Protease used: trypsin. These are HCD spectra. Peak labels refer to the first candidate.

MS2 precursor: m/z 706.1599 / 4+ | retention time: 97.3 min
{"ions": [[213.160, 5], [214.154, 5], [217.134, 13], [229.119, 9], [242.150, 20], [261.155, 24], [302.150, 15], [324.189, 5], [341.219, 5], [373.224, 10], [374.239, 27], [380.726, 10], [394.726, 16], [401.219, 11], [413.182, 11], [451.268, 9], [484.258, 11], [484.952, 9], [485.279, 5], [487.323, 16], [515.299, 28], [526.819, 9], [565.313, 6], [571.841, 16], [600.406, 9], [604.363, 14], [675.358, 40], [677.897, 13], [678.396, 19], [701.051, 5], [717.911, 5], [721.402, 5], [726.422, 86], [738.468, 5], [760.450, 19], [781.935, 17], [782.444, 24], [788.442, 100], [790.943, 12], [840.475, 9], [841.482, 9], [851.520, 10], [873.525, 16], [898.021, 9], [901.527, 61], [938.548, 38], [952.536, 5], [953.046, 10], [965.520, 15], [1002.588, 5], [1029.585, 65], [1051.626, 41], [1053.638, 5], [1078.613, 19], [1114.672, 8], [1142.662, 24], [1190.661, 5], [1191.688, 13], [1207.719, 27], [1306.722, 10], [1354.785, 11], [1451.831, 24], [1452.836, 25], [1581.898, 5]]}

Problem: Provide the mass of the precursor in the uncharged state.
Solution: 2820.610 Da [(m/z − 1.00728) × 4].

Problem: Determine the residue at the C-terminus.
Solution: K (lysine).

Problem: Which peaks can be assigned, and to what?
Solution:
* 213.160 = int(LV)
* 214.154 = int(QL-CO)
* 229.119 = int(VE)
* 242.150 = int(QL)
* 261.155 = y2
* 302.150 = int(PFG)
* 341.219 = int(QLV)
* 374.239 = y3
* 394.726 = b6²⁺
* 401.219 = int(PFGV)
* 451.268 = b7²⁺
* 487.323 = y4
* 515.299 = b8²⁺
* 571.841 = b9²⁺
* 600.406 = y5
* 604.363 = y11²⁺
* 675.358 = b5
* 677.897 = y12²⁺
* 678.396 = y12²⁺ 13C
* 717.911 = y13-NH3²⁺
* 726.422 = y13²⁺
* 760.450 = a6
* 781.935 = y14-H2O²⁺
* 788.442 = b6
* 790.943 = y14²⁺
* 840.475 = y15²⁺
* 851.520 = y7
* 873.525 = a7
* 901.527 = b7
* 938.548 = y8
* 952.536 = y17-NH3²⁺
* 953.046 = y17-NH3²⁺ 13C
* 1029.585 = b8
* 1051.626 = y9
* 1114.672 = a9
* 1142.662 = b9
* 1207.719 = y11
* 1354.785 = y12
* 1451.831 = y13
* 1452.836 = y13 13C

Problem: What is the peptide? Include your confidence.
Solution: NLRYQLLQLVEPFGVISNHLILNK
Assignment confidence: 99%
Other contenders: -

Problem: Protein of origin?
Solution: Matrin-3 (MATR3, P43243), residues 410 to 433.